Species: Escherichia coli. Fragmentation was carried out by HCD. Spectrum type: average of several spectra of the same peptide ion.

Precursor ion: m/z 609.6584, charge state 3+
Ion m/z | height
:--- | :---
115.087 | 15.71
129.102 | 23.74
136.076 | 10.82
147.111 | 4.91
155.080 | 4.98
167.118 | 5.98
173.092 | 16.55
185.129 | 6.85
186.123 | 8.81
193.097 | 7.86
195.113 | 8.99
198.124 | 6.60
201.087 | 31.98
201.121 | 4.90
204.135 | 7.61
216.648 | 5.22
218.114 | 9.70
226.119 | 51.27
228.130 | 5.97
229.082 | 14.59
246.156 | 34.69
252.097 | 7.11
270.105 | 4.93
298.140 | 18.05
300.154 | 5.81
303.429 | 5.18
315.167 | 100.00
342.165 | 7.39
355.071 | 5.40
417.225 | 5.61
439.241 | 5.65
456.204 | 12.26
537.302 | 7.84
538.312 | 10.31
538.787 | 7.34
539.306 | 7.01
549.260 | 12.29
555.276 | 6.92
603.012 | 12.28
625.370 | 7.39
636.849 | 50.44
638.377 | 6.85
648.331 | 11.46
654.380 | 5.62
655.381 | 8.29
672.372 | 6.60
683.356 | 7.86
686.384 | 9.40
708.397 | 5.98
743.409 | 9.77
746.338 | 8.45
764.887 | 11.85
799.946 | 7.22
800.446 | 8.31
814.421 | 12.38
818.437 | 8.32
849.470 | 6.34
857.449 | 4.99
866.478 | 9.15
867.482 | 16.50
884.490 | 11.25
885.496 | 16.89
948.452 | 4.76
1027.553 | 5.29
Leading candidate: (ac)-ADLNVPVKDGKVTSDAR
Probability: 0.99
Mods: acetylation on the N-terminus; Share of listed intensity explained: 31%; Protein match: Phosphoglycerate kinase (pgk, P0A799); Species: Escherichia coli
Ions assigned: a2 201.087 | b2 229.082 | y2 246.156 | b3 342.165 | y8 2+ 417.225 | b4 456.204 | y10 2+ 538.787 | y5 549.260 | b5 555.276 | internal PVKDGK 625.370 | y12 2+ 636.849 | y6 648.331 | y13 2+ 686.384 | y14 2+ 743.409 | y15 2+ 799.946 | y15 2+ 13C 800.446 | y16 2+ 857.449